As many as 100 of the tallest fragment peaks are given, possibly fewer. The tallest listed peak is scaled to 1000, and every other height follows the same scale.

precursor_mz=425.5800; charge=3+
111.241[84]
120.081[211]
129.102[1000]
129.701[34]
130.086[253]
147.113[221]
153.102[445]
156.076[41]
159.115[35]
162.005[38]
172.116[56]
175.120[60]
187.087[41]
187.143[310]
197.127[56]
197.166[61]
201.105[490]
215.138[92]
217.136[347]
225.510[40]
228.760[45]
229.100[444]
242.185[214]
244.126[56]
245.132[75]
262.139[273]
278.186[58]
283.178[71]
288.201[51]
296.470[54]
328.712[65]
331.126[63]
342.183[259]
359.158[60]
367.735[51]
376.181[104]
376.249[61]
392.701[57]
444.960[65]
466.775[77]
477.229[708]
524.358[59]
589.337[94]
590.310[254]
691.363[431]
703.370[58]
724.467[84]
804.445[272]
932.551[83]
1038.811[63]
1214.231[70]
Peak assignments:
  147.113 y1
  262.139 y2
  376.181 y3
  477.229 y4
  590.310 y5
  691.363 y6
  804.445 y7
  932.551 y8
  466.775 y8 2+
  129.102 y1-H2O
  130.086 y1-NH3
  244.126 y2-H2O
  359.158 y3-NH3
  331.126 internal-TND
Interpretation: KVN(deam)KITITNDK
How sure: 0.98
Not ruled out: -
PTMs: deamidation on N3
Formula: C55H99N15O19
Theoretical neutral mass: 1273.7242 Da
Error: -4.7 ppm
Share of listed intensity explained: 46%
From protein: Heat shock 70 kDa protein 1-like (HSPA1L, P34931)
Protein positions: 499-509
Taxon: Homo sapiens
Precursor neutral mass: 1273.718 Da

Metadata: Organism of origin: Homo sapiens. Fragmentation technique: HCD.